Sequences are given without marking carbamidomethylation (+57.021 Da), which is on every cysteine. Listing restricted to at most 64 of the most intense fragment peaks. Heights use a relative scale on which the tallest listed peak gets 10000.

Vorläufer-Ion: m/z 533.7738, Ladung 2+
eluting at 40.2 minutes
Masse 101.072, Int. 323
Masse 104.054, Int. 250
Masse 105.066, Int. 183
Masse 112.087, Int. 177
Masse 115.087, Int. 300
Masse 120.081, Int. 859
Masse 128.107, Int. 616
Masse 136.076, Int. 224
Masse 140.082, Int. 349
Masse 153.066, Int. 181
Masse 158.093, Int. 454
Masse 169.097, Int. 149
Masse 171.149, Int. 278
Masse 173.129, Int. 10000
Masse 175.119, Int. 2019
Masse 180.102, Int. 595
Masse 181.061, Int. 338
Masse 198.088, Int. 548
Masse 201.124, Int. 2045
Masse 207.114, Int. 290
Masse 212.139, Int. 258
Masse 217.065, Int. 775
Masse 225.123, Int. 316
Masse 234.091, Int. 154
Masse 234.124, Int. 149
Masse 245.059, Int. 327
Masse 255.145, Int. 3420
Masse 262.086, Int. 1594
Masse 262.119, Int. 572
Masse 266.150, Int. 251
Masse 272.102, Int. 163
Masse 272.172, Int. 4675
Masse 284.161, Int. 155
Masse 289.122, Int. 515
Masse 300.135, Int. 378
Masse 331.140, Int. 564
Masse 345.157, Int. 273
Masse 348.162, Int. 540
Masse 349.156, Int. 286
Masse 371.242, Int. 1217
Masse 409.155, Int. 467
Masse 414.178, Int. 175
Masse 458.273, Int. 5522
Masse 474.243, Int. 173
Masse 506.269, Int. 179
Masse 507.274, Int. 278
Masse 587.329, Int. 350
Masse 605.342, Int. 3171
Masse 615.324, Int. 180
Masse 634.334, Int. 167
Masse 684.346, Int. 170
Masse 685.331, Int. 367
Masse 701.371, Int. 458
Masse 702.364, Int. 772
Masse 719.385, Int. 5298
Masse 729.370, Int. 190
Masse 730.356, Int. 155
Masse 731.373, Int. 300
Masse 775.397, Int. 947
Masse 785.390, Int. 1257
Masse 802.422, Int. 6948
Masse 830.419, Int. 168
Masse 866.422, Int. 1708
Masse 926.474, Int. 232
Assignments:
175.119: y1
272.172: y2
371.242: y3
458.273: y4
605.342: y5
719.385: y6
866.422: y7
201.124: b2
348.162: b3
158.093: y1-NH3
255.145: y2-NH3
587.329: y5-H2O
701.371: y6-H2O
702.364: y6-NH3
802.422: y7-CH4SO
284.161: b3-CH4SO
731.373: b7-CH4SO
173.129: a2
234.091: int M[Oxidation]N-CO
234.124: int NF-CO
262.086: int M[Oxidation]N
262.119: int NF
409.155: int M[Oxidation]NF
104.054: M immonium
112.087: R-NH3 immonium
120.081: F immonium
Candidates:
- SIM[Oxidation]NFSVPR (0.99)
Modified residues: oxidation on M3 | Formula: C46H75N13O14S | Calculated monoisotopic mass: 1065.5277 Da | Intensity explained: 80% | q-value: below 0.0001 | Measured neutral mass: 1065.533 Da | Residues whose order the peaks leave open: S1-I2

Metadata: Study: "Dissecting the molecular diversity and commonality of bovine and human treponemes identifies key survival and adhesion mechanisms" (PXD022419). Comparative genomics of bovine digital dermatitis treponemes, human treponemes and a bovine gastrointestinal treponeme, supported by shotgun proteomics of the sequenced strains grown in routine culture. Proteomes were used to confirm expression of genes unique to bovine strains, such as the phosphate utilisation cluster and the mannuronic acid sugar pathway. The enzyme used for digestion was trypsin. Instrument | Q Exactive.